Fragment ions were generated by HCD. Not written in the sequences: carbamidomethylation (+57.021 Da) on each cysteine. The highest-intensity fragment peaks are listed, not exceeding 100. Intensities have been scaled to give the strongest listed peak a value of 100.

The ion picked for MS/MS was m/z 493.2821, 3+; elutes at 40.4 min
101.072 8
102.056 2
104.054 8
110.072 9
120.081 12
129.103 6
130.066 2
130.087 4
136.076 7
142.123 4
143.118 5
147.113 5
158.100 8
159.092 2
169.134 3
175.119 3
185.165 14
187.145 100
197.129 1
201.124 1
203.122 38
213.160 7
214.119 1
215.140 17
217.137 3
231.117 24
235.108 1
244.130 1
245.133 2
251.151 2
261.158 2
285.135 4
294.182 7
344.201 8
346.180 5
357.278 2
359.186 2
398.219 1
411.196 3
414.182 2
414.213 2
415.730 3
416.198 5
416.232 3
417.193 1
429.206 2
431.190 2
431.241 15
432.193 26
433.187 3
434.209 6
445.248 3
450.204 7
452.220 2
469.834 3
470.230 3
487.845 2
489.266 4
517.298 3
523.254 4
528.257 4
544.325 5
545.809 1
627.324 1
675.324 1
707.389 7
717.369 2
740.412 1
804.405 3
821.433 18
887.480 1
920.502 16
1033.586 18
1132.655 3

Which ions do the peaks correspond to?
- a2, 187.145
- internal-MV-CO, 203.122
- internal-MV, 231.117
- y6, 821.433
- y8, 1033.586
- b2, 215.140
- y7, 920.502
- y3, 431.241
- internal-VL-CO, 185.165
- imm F, 120.081
- imm H, 110.072
- internal-IMV, 344.201
- imm M, 104.054
- y2, 294.182
- internal-VL, 213.160
- imm Y, 136.076
- y5, 707.389
- y1-H2O, 129.103
- y4, 544.325
- y1, 147.113
- b3, 346.180
- internal-HF, 285.135
- internal-NYIH, 528.257
- y1-NH3, 130.087
- y8^2, 517.298
- y9, 1132.655
- internal-IM-CO, 217.137
- y6-NH3, 804.405
- b4, 445.248
- internal-IM, 245.133
- internal-IH, 251.151
- y3-NH3, 414.213
- b2-H2O, 197.129
- internal-VN, 214.119
- internal-IHF, 398.219

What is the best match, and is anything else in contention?
TIMVLVNYIHFK
Conf.: 99%